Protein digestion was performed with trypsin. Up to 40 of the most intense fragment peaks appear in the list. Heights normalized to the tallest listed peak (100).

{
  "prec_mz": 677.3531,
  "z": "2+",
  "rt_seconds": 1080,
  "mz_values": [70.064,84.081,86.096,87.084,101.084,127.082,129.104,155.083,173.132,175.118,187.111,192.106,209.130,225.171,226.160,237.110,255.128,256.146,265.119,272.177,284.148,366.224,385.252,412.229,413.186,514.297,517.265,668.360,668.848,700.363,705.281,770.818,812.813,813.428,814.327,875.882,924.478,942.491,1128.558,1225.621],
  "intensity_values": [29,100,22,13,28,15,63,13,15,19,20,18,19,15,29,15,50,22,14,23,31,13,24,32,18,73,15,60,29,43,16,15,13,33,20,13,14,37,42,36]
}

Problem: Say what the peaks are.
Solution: y1 +R (175.12); y2 +P (272.18); y3 +L (385.25); y4 +E (514.30); y6 +AD (700.36); y7 +I (813.43); y8 +E (942.49); y9 +W (1128.56); y10 +P (1225.62); b2 +KP (226.16); b3 +W (412.23); y8-H2O (924.48); b2-NH3 (209.13); p-H2O++ (668.36); p-NH3++ (668.85); internal PWE (413.19); P immonium (70.06); K-NH3 immonium (84.08); L/I immonium (86.10)

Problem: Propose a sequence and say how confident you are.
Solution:
- KPWEIADELPR - strong

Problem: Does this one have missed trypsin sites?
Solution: The peptide contains none.

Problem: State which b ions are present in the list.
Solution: b2 and b3.

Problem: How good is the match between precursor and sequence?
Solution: With a calculated m/z of 677.3617, the error comes to -12.7 ppm.

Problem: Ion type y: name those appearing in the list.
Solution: y1, y2, y3, y4, y6, y7, y8, y9 and y10.